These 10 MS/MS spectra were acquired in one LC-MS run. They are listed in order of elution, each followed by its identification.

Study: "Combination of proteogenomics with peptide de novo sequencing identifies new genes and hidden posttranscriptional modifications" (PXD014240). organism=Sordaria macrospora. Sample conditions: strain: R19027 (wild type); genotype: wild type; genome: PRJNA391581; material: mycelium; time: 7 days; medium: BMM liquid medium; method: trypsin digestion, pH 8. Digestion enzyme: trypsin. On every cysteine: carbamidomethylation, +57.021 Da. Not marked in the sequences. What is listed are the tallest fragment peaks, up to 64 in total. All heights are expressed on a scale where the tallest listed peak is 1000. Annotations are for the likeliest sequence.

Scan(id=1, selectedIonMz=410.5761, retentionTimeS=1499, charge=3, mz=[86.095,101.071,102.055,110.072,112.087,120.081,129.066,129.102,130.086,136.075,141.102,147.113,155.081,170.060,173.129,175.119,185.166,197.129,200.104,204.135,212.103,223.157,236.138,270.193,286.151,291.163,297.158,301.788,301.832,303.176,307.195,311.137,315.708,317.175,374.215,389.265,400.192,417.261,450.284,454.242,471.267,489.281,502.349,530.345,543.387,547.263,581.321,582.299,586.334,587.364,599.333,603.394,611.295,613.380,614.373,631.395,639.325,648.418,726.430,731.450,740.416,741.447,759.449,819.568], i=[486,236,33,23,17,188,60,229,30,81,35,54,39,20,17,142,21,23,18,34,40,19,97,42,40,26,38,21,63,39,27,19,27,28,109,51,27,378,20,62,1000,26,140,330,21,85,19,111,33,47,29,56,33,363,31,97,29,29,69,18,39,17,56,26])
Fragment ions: 86.095 (imm L/I), 101.071 (imm Q), 112.087 (imm R-NH3), 120.081 (imm F), 175.119 (y(1)), 200.104 (int AQ), 236.138 (y(4)++), 270.193 (b(2)), 286.151 (y(2)-NH3), 297.158 (int QPA), 303.176 (y(2)), 307.195 (b(5)-H2O++), 374.215 (y(3)), 389.265 (a(3)), 417.261 (b(3)), 454.242 (y(4)-NH3), 471.267 (y(4)), 502.349 (a(4)), 530.345 (b(4)), 582.299 (y(5)-NH3), 603.394 (a(5)), 613.380 (b(5)-H2O), 631.395 (b(5)), 741.447 (b(6)-H2O), 759.449 (b(6))
Candidate sequences:
1) RLFLTQPAQR, probability 99%
Calculated mass: 1228.7040 Da
Looks chimeric with: RQDFPPLSGGR (3+), giving 400.192 (b(3)), 489.281 (y(5)), 547.263 (b(4)), 586.334 (y(6))

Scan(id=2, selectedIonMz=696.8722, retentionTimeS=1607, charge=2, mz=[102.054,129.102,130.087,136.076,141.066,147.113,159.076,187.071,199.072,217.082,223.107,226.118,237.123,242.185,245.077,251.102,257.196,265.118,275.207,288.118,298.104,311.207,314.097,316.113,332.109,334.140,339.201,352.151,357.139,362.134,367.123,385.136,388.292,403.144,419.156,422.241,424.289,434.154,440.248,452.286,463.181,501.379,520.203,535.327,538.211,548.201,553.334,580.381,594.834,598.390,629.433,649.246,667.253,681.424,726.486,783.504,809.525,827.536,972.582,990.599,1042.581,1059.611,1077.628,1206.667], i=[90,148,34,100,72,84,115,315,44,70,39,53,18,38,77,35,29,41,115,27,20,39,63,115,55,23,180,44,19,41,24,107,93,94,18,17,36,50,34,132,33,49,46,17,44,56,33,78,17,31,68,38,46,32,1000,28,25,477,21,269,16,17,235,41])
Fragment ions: 102.054 (imm E), 129.102 (y(1)-H2O), 130.087 (y(1)-NH3), 136.076 (imm Y), 147.113 (y(1)), 159.076 (a(2)), 187.071 (b(2)), 199.072 (int ES-H2O), 217.082 (int ES), 223.107 (int SY-CO), 226.118 (int PGA), 237.123 (int YT-CO), 242.185 (int IK), 245.077 (int DE), 251.102 (int SY), 257.196 (y(2)-H2O), 265.118 (int YT), 275.207 (y(2)), 288.118 (a(3)), 298.104 (b(3)-H2O), 314.097 (int DES-H2O), 316.113 (b(3)), 332.109 (int DES), 334.140 (int SYT-H2O), 339.201 (int PGAI), 352.151 (int SYT), 385.136 (b(4)-H2O), 388.292 (y(3)), 403.144 (b(4)), 452.286 (int PGAII), 501.379 (y(4)), 548.201 (b(5)-H2O), 580.381 (int PGAIIK), 594.834 (y(11)-H2O++), 629.433 (y(6)), 649.246 (b(6)-H2O), 667.253 (b(6)), 726.486 (y(7)), 809.525 (y(8)-H2O), 827.536 (y(8)), 972.582 (y(9)-H2O), 990.599 (y(9)), 1059.611 (y(10)-H2O), 1077.628 (y(10)), 1206.667 (y(11))
Candidate sequences:
1) ADESYTPGAIIKK, probability 99%
Calculated mass: 1391.7296 Da

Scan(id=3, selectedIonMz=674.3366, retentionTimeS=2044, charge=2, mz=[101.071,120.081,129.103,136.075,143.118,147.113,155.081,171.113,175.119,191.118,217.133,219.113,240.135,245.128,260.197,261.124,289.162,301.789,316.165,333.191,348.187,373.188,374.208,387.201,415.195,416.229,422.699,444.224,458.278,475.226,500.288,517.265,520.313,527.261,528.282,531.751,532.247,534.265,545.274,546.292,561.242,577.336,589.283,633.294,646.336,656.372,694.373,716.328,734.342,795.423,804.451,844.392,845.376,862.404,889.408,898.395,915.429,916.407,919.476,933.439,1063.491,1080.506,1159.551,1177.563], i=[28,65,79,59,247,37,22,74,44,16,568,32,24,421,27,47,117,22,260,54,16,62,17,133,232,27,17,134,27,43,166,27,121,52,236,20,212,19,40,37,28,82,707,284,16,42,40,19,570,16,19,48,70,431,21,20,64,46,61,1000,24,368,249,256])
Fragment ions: 101.071 (imm Q), 120.081 (imm F), 143.118 (a(2)), 171.113 (b(2)), 175.119 (y(1)), 191.118 (int FA-CO), 217.133 (int PF-CO), 219.113 (int FA), 245.128 (int PF), 289.162 (y(2)), 316.165 (int PFA), 422.699 (y(8)-H2O++), 444.224 (int PFAQ), 475.226 (y(4)), 531.751 (y(10)-H2O++), 532.247 (y(5)), 545.274 (int PFAQT), 589.283 (y(11)++), 633.294 (y(6)), 716.328 (y(7)-H2O), 734.342 (y(7)), 844.392 (y(8)-H2O), 845.376 (y(8)-NH3), 862.404 (y(8)), 915.429 (y(9)-H2O), 916.407 (y(9)-NH3), 933.439 (y(9)), 1080.506 (y(10)), 1159.551 (y(11)-H2O), 1177.563 (y(11))
Candidate sequences:
1) GIPFAQTTGGENR, probability 99%
Calculated mass: 1346.6579 Da

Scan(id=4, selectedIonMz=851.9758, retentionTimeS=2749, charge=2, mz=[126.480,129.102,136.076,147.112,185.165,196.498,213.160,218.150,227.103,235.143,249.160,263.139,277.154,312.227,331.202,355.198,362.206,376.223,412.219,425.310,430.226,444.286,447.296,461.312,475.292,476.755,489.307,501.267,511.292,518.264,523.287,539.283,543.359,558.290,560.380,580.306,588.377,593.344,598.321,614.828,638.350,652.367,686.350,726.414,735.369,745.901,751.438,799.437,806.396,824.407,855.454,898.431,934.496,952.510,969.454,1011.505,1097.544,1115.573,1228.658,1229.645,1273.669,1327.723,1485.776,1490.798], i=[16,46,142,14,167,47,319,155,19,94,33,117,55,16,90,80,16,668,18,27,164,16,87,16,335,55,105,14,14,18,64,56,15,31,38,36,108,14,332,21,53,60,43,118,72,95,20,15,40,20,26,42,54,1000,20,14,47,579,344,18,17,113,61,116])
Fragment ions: 129.102 (y(1)-H2O), 136.076 (imm Y), 147.112 (y(1)), 185.165 (a(2)), 213.160 (b(2)), 218.150 (y(2)), 227.103 (int PE), 235.143 (int YV-CO), 249.160 (int IY-CO), 263.139 (int YV), 277.154 (int IY), 355.198 (y(7)-NH3++), 376.223 (b(3)), 412.219 (y(4)-H2O), 430.226 (y(4)), 447.296 (a(4)), 475.292 (b(4)), 476.755 (y(9)++), 489.307 (int IYVL), 501.267 (y(5)), 518.264 (int YPEK), 523.287 (int PEKPA), 539.283 (int YVLY), 558.290 (y(10)++), 560.380 (a(5)), 580.306 (y(6)-H2O), 588.377 (b(5)), 598.321 (y(6)), 614.828 (y(11)++), 726.414 (y(7)), 745.901 (y(13)++), 751.438 (b(6)), 855.454 (y(8)), 934.496 (y(9)-H2O), 952.510 (y(9)), 1115.573 (y(10)), 1228.658 (y(11)), 1327.723 (y(12)), 1490.798 (y(13))
Candidate sequences:
1) VIYVLYPEKPAPDAK, probability 99%
Calculated mass: 1701.9342 Da

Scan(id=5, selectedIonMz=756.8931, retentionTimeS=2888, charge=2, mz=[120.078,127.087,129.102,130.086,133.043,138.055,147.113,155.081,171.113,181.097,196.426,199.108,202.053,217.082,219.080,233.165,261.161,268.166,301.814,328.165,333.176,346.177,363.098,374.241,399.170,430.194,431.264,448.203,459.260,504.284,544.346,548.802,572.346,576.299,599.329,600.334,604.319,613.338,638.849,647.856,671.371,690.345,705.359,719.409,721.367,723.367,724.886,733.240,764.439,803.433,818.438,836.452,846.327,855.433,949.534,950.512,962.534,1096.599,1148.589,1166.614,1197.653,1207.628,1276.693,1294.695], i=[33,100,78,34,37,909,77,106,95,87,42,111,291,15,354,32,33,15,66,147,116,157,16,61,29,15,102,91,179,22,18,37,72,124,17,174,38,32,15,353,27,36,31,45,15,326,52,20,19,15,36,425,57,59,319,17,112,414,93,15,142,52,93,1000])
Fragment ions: 129.102 (y(1)-H2O), 130.086 (y(1)-NH3), 147.113 (y(1)), 155.081 (b(2)-CH4SO), 171.113 (int PT-CO), 181.097 (int PT-H2O), 199.108 (int PT), 219.080 (b(2)), 233.165 (int FI-CO), 261.161 (int FI), 328.165 (int PTF-H2O), 333.176 (y(3)), 346.177 (int PTF), 374.241 (int FII), 399.170 (b(4)-H2O), 430.194 (y(4)-H2O), 448.203 (y(4)), 459.260 (int PTFI), 504.284 (int IFKD), 548.802 (y(9)++), 572.346 (int PTFII), 576.299 (y(5)), 599.329 (y(10)++), 613.338 (b(6)-CH4SO), 638.849 (y(11)-H2O++), 647.856 (y(11)++), 705.359 (y(6)-H2O), 719.409 (int PTFIIF), 721.367 (y(12)++), 723.367 (y(6)), 818.438 (y(7)-H2O), 836.452 (y(7)), 949.534 (y(8)), 1096.599 (y(9)), 1197.653 (y(10)), 1276.693 (y(11)-H2O), 1294.695 (y(11))
Candidate sequences:
1) AM[Oxidation]PTFIIFKDGEK, probability 99%
Calculated mass: 1511.7694 Da

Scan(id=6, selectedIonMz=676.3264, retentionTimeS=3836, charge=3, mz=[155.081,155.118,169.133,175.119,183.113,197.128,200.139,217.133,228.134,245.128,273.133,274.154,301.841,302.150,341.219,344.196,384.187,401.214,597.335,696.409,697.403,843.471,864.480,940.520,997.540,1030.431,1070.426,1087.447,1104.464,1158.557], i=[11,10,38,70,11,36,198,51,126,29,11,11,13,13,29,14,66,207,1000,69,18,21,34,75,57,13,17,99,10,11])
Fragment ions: 155.081 (int GP), 169.133 (int VP-CO), 175.119 (y(1)), 197.128 (int VP), 200.139 (a(2)), 217.133 (int PF-CO), 228.134 (b(2)), 245.128 (int PF), 302.150 (int GPF), 341.219 (b(3)), 344.196 (int PFV), 384.187 (y(3)-NH3), 401.214 (y(3)), 597.335 (y(5)), 696.409 (y(6)), 843.471 (y(7)), 940.520 (y(8)), 997.540 (y(9)), 1030.431 (b(11)), 1070.426 (b(12)-NH3), 1087.447 (b(12))
Candidate sequences:
1) NIIGDEGGGGCGPFVPVPER, probability 90%
Calculated mass: 2025.9578 Da

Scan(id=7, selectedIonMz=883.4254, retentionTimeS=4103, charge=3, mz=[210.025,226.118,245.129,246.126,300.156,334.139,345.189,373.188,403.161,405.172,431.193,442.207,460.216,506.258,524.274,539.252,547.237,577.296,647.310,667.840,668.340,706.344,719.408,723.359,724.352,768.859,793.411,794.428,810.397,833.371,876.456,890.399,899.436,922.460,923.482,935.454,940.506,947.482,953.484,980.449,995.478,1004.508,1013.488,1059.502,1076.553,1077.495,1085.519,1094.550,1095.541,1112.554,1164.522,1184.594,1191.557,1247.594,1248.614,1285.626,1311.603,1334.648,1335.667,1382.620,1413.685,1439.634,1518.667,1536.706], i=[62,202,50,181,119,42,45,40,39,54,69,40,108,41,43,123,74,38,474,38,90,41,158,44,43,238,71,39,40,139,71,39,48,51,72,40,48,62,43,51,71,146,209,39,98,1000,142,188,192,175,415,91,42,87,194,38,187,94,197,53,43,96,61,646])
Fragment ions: 226.118 (b(2)), 245.129 (int PF), 334.139 (int FGE), 373.188 (int PGAF), 431.193 (int PFGE), 460.216 (int PGAFS), 524.274 (b(5)-NH3), 539.252 (y(11)++), 647.310 (y(7)), 723.359 (b(7)-H2O), 724.352 (b(7)-NH3), 768.859 (y(16)++), 810.397 (b(8)-H2O), 833.371 (y(9)), 899.436 (b(9)), 980.449 (y(10)), 995.478 (b(10)-H2O), 1013.488 (b(10)), 1059.502 (y(11)-H2O), 1077.495 (y(11)), 1094.550 (b(11)-H2O), 1095.541 (b(11)-NH3), 1112.554 (b(11)), 1164.522 (y(12)), 1248.614 (b(13)-H2O), 1311.603 (y(13)), 1382.620 (y(14)), 1439.634 (y(15)), 1518.667 (y(16)-H2O), 1536.706 (y(16))
Candidate sequences:
1) QPTITAESANVPGAFSPFGEPSGSGSR, probability 90%
Calculated mass: 2647.2514 Da

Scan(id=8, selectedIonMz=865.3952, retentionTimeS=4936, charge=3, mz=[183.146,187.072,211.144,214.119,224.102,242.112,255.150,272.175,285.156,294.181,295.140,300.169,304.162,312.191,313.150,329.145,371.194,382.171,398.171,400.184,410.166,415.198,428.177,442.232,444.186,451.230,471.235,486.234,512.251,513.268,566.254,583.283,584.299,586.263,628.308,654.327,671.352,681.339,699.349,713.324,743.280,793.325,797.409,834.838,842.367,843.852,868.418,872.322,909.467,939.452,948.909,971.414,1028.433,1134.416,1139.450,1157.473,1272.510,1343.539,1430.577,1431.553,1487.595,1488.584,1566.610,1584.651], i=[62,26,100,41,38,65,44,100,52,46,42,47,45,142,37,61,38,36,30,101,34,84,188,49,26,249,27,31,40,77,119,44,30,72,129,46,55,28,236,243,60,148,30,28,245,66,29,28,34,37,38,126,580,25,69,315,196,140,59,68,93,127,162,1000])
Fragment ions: 187.072 (int DA), 211.144 (int PL), 214.119 (int AAA), 224.102 (int PGS-H2O), 242.112 (int PGS), 272.175 (a(2)), 285.156 (int AAAA), 294.181 (int PLT-H2O), 300.169 (b(2)), 304.162 (y(2)), 312.191 (int PLT), 313.150 (int PGSA), 329.145 (int DAAA), 371.194 (int LDAA), 415.198 (b(3)), 428.177 (int PGSAD), 451.230 (y(3)), 486.234 (b(4)), 566.254 (y(4)), 628.308 (b(6)), 671.352 (a(7)), 681.339 (b(7)-H2O), 699.349 (b(7)), 713.324 (y(5)), 834.838 (y(15)-NH3++), 842.367 (y(6)), 971.414 (y(7)), 1028.433 (y(8)), 1157.473 (y(9)), 1272.510 (y(10)), 1343.539 (y(11)), 1430.577 (y(12)), 1487.595 (y(13)), 1584.651 (y(14))
Candidate sequences:
1) WLDAAAAPLTPGSADEGEEFDFER, probability 99%
Calculated mass: 2593.1609 Da

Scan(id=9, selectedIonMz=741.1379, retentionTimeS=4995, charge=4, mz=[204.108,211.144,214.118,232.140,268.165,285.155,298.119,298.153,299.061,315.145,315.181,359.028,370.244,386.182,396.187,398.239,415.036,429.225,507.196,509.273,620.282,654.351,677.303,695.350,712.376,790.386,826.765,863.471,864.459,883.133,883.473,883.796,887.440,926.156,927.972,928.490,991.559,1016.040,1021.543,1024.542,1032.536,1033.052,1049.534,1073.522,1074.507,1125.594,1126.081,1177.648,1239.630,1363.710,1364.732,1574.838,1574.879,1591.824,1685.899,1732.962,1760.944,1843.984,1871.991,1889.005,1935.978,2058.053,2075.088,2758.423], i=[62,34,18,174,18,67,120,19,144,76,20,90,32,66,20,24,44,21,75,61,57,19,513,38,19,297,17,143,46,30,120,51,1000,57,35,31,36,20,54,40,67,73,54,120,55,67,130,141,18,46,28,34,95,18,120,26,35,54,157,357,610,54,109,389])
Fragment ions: 211.144 (int PI), 214.118 (int VN), 232.140 (y(2)), 268.165 (int GPL), 285.155 (int AVN), 298.119 (b(2)-NH3), 315.145 (b(2)), 315.181 (int WK), 386.182 (b(3)), 398.239 (int AVNI), 507.196 (y(4)), 620.282 (y(5)), 677.303 (y(6)), 695.350 (b(6)-NH3), 712.376 (b(6)), 790.386 (y(7)), 883.133 (y(23)+++), 887.440 (y(8)), 1032.536 (y(18)++), 1073.522 (y(9)), 1125.594 (y(19)++), 1871.991 (b(16)-NH3), 1889.005 (b(16)), 1935.978 (y(17)), 2058.053 (b(17)-NH3), 2075.088 (b(17)), 2758.423 (y(24)-NH3)
Candidate sequences:
1) WQAVNIWKPIRGPLNDWPLGLCDGR, probability 99%
Calculated mass: 2960.5232 Da

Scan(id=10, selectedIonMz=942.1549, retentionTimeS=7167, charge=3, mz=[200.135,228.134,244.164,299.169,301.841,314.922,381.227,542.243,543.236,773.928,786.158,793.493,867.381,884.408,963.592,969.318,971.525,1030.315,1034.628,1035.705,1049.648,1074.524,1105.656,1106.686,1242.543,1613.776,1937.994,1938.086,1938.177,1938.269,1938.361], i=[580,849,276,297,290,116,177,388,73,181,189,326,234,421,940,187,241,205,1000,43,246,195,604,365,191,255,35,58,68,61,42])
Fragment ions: 228.134 (b(2)), 244.164 (y(2)), 299.169 (b(3)), 381.227 (y(3)), 542.243 (int PDSLE), 793.493 (y(7)), 867.381 (b(8)-NH3), 884.408 (b(8)), 963.592 (y(9)), 1034.628 (y(10)), 1105.656 (y(11))
Candidate sequences:
1) NLAQDDNIPDSLEFFAAGLSLIVHPK, probability 90%
Calculated mass: 2823.4443 Da